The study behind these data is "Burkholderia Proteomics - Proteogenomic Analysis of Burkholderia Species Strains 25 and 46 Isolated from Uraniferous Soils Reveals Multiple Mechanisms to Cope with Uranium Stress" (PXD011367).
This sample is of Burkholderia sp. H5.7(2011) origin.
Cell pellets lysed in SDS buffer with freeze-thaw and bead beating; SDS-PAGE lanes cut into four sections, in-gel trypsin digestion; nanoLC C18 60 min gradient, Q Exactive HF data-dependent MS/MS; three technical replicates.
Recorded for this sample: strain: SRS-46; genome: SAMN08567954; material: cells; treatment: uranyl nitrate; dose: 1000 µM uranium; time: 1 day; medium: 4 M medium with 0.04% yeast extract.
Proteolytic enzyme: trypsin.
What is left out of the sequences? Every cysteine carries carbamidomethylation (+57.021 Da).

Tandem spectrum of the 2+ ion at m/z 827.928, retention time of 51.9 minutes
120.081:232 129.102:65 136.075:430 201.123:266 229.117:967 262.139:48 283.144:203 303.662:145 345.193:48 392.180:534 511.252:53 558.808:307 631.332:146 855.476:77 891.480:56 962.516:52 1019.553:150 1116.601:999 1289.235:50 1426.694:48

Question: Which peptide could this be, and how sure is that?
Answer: VEYFPGAFLNAAIDK
Conf.: 99%

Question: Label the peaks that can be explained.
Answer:
* 262.139 = y2
* 631.332 = y6
* 891.480 = y8
* 962.516 = y9
* 1019.553 = y10
* 1116.601 = y11
* 558.808 = y11^2+
* 229.117 = b2
* 392.180 = b3
* 129.102 = y1-H2O
* 201.123 = a2
* 120.081 = Imm-F
* 136.075 = Imm-Y

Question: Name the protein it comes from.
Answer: Phosphatidylserine decarboxylase proenzyme (psd, A0AAU8UEC8, Burkholderia ubonensis), residues 112 to 126; number of other genes with the same peptide: 1.